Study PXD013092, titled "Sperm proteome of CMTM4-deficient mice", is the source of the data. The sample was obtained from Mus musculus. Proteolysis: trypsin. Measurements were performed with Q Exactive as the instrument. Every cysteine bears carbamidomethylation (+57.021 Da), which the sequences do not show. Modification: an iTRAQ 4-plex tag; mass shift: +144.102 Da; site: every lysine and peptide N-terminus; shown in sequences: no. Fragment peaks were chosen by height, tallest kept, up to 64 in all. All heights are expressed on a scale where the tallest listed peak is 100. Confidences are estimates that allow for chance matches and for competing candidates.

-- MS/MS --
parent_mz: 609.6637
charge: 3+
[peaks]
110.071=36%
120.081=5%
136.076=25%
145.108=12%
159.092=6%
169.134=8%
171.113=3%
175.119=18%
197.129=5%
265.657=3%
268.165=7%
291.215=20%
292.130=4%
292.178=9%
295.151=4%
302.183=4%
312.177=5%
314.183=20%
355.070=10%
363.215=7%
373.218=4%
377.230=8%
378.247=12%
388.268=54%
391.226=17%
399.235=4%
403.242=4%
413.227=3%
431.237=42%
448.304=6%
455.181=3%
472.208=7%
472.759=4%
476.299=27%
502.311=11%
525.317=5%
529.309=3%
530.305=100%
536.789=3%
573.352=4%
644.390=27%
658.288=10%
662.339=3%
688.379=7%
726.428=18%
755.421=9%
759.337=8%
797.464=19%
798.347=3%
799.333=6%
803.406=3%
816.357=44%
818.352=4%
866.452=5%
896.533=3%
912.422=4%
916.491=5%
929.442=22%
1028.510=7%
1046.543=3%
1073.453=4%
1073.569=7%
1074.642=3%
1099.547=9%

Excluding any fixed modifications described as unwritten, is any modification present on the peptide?
No, none to report.

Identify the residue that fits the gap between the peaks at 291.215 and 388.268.
The distance between the peaks is 97.053, which fits the residue mass of proline (P), 97.053.

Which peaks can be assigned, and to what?
y1 (291.215), y2 (388.268), y5 (755.421), y7 (1046.543), b1 (292.178), b2 (363.215), b3 (476.299), b4 (573.352), b5 (644.390), b6^2+ (391.226), b7^2+ (472.759), b8^2+ (536.789), y6-NH3 (866.452), a3 (448.304), imm(H) (110.071), imm(F) (120.081), imm(Y) (136.076), cleaved tag (145.108)

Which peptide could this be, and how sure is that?
FALPAHYQFGYPK
Probability correct: 99%

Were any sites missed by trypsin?
None were missed.

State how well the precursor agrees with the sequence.
Theory gives m/z 609.6659; the error is then -3.6 ppm.

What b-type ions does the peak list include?
b1, b2, b3, b4, b5, b6, b7 and b8.